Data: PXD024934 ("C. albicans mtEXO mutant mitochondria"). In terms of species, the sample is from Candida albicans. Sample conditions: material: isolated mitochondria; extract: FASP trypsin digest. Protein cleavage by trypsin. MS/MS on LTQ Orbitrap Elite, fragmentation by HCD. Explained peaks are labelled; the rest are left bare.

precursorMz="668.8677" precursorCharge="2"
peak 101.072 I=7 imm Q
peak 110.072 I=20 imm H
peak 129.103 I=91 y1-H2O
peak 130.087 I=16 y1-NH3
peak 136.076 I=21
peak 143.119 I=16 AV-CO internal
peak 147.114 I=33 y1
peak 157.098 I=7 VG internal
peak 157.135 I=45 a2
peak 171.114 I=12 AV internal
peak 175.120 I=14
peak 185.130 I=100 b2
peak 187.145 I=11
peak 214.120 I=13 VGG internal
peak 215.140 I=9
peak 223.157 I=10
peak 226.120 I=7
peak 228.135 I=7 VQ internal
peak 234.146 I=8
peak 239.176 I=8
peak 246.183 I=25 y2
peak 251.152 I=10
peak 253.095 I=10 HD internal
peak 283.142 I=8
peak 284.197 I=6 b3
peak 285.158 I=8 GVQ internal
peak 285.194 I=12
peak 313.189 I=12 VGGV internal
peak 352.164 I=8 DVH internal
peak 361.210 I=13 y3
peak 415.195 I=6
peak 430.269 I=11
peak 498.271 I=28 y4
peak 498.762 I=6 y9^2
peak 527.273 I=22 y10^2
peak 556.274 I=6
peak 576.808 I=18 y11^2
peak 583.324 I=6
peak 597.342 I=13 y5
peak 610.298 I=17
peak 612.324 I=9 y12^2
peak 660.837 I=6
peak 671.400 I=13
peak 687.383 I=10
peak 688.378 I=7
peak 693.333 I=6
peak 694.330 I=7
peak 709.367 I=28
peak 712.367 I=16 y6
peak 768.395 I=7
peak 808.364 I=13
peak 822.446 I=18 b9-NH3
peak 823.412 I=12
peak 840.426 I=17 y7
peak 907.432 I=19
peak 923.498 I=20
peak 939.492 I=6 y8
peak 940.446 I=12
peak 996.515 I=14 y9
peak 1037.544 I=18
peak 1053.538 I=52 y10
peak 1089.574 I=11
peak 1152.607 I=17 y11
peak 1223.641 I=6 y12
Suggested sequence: IAVGGVQDVHDVK, 99%
PTMs: none | Share of listed intensity explained: 66% | Cleavages seen: 12 of 12 | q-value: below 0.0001 | Protein: Lon protease homolog, mitochondrial (PIM1, Q5A6N1) | Protein's organism: Candida albicans | Neutral mass: 1335.721 Da | Order taken from the database: none
Apparently also in the isolation window: GDKNTIVSSFNR [z=2] - 175.12 [y1], 415.20 [b4], 610.30 [y5], 709.37 [y6], 923.50 [y8], 1037.54 [y9]